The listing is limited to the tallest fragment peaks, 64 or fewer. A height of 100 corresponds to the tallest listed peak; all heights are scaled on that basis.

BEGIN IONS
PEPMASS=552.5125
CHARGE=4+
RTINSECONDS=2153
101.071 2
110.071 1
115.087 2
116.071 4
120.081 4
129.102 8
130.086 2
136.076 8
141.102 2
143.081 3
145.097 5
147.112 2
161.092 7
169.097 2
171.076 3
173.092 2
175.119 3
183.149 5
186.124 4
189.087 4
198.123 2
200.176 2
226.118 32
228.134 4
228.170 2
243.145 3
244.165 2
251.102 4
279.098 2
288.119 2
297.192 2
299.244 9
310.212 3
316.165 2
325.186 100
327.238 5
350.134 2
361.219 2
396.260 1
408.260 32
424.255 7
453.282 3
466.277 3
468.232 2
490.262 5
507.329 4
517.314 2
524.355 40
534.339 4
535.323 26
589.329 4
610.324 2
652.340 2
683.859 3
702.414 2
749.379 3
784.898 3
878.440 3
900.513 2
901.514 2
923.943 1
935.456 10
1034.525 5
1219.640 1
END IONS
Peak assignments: y(1) = 175.119 | y(3) = 466.277 | y(5) = 652.340 | y(7) = 878.440 | y(8) = 935.456 | y(8)^2 = 468.232 | y(9) = 1034.525 | y(10) = 1219.640 | y(10)^2 = 610.324 | y(11)^2 = 683.859 | y(12)^2 = 749.379 | y(13)^2 = 784.898 | y(15)^2 = 923.943 | b(2) = 189.087 | b(2)-H2O = 171.076 | a(2) = 161.092 | imm(F) = 120.081 | imm(Y) = 136.076
Peptide matches: {"TSTADYAMFK[Carbamidomethyl]VGPEADKYR": "tentative"}
Measured neutral mass: 2206.021 Da

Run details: Species in the dataset: Homo sapiens and Mycobacterium tuberculosis H37Rv. Recorded for this sample: material: exhaled breath condensate; extract: total protein, trypsin digest. The digesting enzyme was trypsin. Source instrument: Q Exactive HF-X.